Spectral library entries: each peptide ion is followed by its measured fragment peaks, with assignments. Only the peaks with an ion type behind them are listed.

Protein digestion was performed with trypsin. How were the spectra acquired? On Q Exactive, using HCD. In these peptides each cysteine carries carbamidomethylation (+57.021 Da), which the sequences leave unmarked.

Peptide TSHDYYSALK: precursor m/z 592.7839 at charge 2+
  110.072 75 = imm H
  129.102 50 = y1-H2O
  130.087 48 = y1-NH3
  136.076 15 = imm Y
  147.113 76 = y1
  161.092 19 = a2
  225.099 16 = SH internal
  253.093 30 = HD internal
  260.196 22 = y2
  308.134 14 = b3-H2O
  326.145 11 = b3
  331.233 10 = y3
  340.124 8 = SHD internal
  418.265 18 = y4
  441.173 23 = b4
  498.743 100 = y8 2+
  542.260 23 = y9 2+
  579.219 8 = HDYY internal
  581.328 14 = y5
  604.232 16 = b5
  767.298 13 = b6
  836.326 17 = b7-H2O
  854.330 14 = b7
  859.420 72 = y7
  907.357 24 = b8-H2O
  925.376 16 = b8
  996.469 19 = y8
Match confidence: 99%

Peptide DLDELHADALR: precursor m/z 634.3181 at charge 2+
  110.072 37 = imm H
  175.119 43 = y1
  201.124 74 = a2
  229.118 36 = b2
  341.687 26 = y6 2+
  344.146 36 = b3
  359.240 32 = y3
  398.226 13 = y7 2+
  473.186 23 = b4
  474.267 16 = y4
  520.262 15 = y9 2+
  545.306 57 = y5
  576.802 10 = y10 2+
  682.363 100 = y6
  795.448 39 = y7
  924.482 16 = y8
  1039.518 29 = y9
Match confidence: 99%

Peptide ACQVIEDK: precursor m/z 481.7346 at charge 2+
  101.072 57 = imm Q
  129.103 52 = y1-H2O
  130.086 36 = y1-NH3
  133.043 17 = imm C(cam)
  147.113 67 = y1
  200.139 25 = QV-CO internal
  204.081 47 = a2
  228.135 27 = QV internal
  232.076 88 = b2
  262.140 100 = y2
  289.097 30 = CQ internal
  360.134 21 = b3
  373.171 70 = y3-H2O
  391.184 68 = y3
  504.266 94 = y4
  603.334 79 = y5
  713.385 36 = y6-H2O
  714.370 100 = y6-NH3
  731.397 83 = y6
Match confidence: 99%

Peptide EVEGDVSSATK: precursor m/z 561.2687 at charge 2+
  102.055 35 = a1
  129.102 15 = y1-H2O
  130.087 6 = y1-NH3
  169.060 5 = EG-H2O internal
  187.071 5 = EG internal
  201.123 100 = a2
  211.107 31 = b2-H2O
  229.119 14 = b2
  248.161 17 = y2
  284.089 16 = EGD-H2O internal
  302.099 8 = EGD internal
  319.200 11 = y3
  340.151 9 = b3-H2O
  406.233 21 = y4
  475.249 5 = y5-H2O
  493.262 58 = y5
  592.334 27 = y6
  707.361 14 = y7
  746.373 6 = y8-H2O
  764.379 59 = y8
  875.406 23 = y9-H2O
  893.418 55 = y9
Match confidence: 99%

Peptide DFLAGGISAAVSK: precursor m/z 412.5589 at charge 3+
  120.081 72 = imm F
  129.103 21 = y1-H2O
  131.082 44 = SA-CO internal
  147.113 24 = y1
  157.134 16 = LA-CO internal
  159.077 28 = SA internal
  185.128 16 = LA internal
  216.135 26 = y2-H2O
  230.114 43 = SAA internal
  233.167 10 = FL-CO internal
  234.145 73 = y2
  235.108 100 = a2
  261.160 10 = FL internal
  263.104 45 = b2
  333.214 33 = y3
  376.187 12 = b3
  404.251 49 = y4
  475.286 40 = y5
  562.322 73 = y6
  789.443 16 = y9
Match confidence: 99%

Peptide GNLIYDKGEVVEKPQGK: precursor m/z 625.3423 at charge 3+
  129.102 77 = y1-H2O
  136.076 23 = imm Y
  147.113 28 = y1
  155.046 26 = b2-NH3
  172.072 100 = b2
  257.162 25 = a3
  285.156 67 = b3
  429.246 84 = y4
  599.844 45 = y11 2+
  657.353 32 = y12 2+
  686.384 37 = y6
  738.892 67 = y13 2+
  785.450 40 = y7
  795.427 27 = y14 2+
  1070.582 36 = y10
Match confidence: 90%